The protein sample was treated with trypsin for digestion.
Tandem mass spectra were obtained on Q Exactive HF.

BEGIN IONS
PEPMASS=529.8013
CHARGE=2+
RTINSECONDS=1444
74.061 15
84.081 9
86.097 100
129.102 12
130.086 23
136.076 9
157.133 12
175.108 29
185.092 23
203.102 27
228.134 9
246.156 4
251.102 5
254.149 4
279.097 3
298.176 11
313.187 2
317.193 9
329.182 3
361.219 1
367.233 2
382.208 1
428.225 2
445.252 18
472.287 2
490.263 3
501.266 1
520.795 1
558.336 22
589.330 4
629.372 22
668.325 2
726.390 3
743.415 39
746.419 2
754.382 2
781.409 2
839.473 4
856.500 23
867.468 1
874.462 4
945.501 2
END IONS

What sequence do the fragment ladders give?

Precursor m/z 529.8013 at 2+ works out to 1057.588 Da neutral mass.

Starting from water plus a proton (19.018), the y series reads from the C-terminus:
y2 246.156: +227.138 = a gap (could be A + R, or L/I + N, or Q + V, in either order)
y3 317.193: +71.037 = A
y4 445.252: +128.059 = Q
y5 558.336: +113.084 = L/I
y6 629.372: +71.036 = A
y7 743.415: +114.043 = N
y8 856.500: +113.085 = L/I
Gap from the last y ion to MH+: 202.10 = a gap (could be A + M, or T + T, in either order)

b ions in order from the N-terminus, measured from a proton (1.007):
b2 203.102: +202.095 = a gap (could be A + M, or T + T, in either order)
b 501.266: +298.164 = a gap that this step does not resolve

Combined: <202.095>LNALQA<227.138>. These steps give only the mass of each gap. Read L as L or I.

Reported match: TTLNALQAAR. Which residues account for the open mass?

202.095 = TT (calculated 202.095)
227.138 = AR (calculated 227.138)
Its calculated mass is 1057.588 Da, and the precursor gives 1057.588.

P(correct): 99%
Annotation:
74.061 → a1
86.097 → immonium L/I
175.108 → a2
185.092 → b2-H2O
203.102 → b2
228.134 → internal LN
246.156 → y2
298.176 → b3-H2O
313.187 → internal ALQ
317.193 → y3
329.182 → internal TLN
428.225 → y4-NH3
445.252 → y4
501.266 → b5
520.795 → parent-H2O++
558.336 → y5
629.372 → y6
726.390 → y7-NH3
743.415 → y7
839.473 → y8-NH3
856.500 → y8